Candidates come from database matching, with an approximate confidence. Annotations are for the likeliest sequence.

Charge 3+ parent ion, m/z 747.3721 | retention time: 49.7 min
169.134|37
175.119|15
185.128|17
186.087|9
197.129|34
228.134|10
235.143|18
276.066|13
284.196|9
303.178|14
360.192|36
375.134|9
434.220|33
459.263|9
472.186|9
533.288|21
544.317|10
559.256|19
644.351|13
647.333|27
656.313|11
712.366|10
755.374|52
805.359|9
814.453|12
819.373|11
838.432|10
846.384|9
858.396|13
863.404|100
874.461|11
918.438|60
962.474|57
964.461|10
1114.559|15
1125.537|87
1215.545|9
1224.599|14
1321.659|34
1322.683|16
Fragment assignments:
175.119: y1
303.178: y3
434.220: y4
533.288: y5
647.333: y6
863.404: y8
962.474: y9
1125.537: y10
1224.599: y11
1321.659: y12
185.128: b2
284.196: b3
559.256: b5
656.313: b6
755.374: b7
918.438: b8
1114.559: b10
846.384: y8-NH3
169.134: internal-PV-CO
197.129: internal-PV
276.066: internal-C[+57.0215]D
360.192: internal-PVY
375.134: internal-VC[+57.0215]D
459.263: internal-VYPV
472.186: internal-VC[+57.0215]DP
Plausible peptides:
1) IAVC[+57.0215]DPVYPVYVDTNVMAGR as its M+1 isotope (near certain)
Modified residues: carbamidomethylation on C4
Calculated mass: 2238.0813 Da
Cleavages seen: 15 of 19
Protein: LL-diaminopimelate aminotransferase (dapL, B0M8Z2)
Residues: 125-144
Precursor neutral mass: 2239.094 Da (M+1 peak)
Order taken from the database: I1-A2, C4-D5, D13-T14, A18-G19

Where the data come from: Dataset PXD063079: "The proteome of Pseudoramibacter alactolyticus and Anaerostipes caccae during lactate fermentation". Organisms in this study: Anaerostipes caccae and Pseudoramibacter alactolyticus. Mid-exponential cell pellets lysed by bead beating in deoxycholate/B-PER, TCA precipitation, reduction/alkylation, trypsin digestion, C18 tip cleanup; label-free nanoLC-MS/MS on Q Exactive, C18, positive mode, Top10 DDA. The sample: material: cells; time: mid-exponential phase. enzyme=trypsin. Fragmentation: HCD; instrument: Q Exactive.